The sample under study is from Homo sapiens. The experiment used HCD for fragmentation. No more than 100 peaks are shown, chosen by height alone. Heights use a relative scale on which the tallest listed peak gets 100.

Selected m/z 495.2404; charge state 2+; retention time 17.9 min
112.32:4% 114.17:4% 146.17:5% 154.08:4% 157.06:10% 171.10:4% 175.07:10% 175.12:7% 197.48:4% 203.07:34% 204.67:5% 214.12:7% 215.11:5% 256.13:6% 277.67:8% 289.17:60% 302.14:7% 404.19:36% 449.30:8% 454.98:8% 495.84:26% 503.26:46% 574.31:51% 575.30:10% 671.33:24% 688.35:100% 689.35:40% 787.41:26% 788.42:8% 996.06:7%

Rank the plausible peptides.
* SDVNAVDNR, confident, 99%

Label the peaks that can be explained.
175.07 a2
175.12 y1
203.07 b2
214.12 int. VN
215.11 int. DV
289.17 y2
302.14 b3
404.19 y3
503.26 y4
574.31 y5
575.30 y5 M+1
671.33 y6-NH3
688.35 y6
689.35 y6 M+1
787.41 y7

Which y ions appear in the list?
y1, y2, y3, y4, y5, y6 and y7.

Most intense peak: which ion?
m/z 688.35 corresponds to y6, i.e. the last 6 residues (NAVDNR), charge 1+.

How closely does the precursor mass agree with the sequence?
Compared with the calculated m/z (495.2360), the error amounts to +8.9 ppm.